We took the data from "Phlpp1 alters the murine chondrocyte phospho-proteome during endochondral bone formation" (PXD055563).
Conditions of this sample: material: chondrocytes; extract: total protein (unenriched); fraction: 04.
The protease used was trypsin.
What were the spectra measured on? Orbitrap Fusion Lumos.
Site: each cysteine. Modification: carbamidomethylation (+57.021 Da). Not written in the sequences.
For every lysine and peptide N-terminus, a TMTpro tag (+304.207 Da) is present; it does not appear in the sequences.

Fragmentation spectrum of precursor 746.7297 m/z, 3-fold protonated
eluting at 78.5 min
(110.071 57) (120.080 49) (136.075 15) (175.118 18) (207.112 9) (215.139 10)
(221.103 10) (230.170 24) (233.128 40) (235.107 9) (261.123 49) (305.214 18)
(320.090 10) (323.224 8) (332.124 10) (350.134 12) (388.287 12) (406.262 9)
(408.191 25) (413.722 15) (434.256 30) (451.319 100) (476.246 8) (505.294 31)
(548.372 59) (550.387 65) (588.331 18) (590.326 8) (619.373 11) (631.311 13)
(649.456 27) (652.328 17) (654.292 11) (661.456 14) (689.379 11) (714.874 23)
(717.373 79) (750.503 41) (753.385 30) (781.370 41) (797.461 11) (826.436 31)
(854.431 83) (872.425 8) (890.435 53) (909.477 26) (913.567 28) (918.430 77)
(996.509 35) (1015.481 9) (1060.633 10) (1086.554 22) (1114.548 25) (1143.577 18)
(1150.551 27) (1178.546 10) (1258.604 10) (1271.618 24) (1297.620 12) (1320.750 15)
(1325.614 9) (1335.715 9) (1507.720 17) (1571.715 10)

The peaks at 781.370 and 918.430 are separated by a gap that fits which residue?
It works out to 137.060, which fits histidine (H) (residue mass 137.059).

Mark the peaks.
451.319 = y(1) +K, 550.387 = y(2) +V, 649.456 = y(3) +V, 750.503 = y(4) +T, 913.567 = y(5) +Y, 1060.633 = y(6) +F, 1320.750 = y(8) +PY, 434.256 = b(1) +E, 505.294 = b(2) +A, 652.328 = b(3) +M[+15.9949], 781.370 = b(4) +E, 918.430 = b(5) +H, 1015.481 = b(6) +P, 1178.546 = b(7) +Y, 1325.614 = b(8) +F, 588.331 = b(3)-64, 717.373 = b(4)-64, 854.431 = b(5)-64, 1114.548 = b(7)-64, 1571.715 = b(10)-18, 406.262 = a(1), 890.435 = a(5), 1150.551 = a(7), 1297.620 = a(8), 408.191 = PYF internal, 110.071 = imm. H, 120.080 = imm. F, 136.075 = imm. Y, 305.214 = tag ion

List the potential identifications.
EAM[+15.9949]EHPYFYTVVK - confident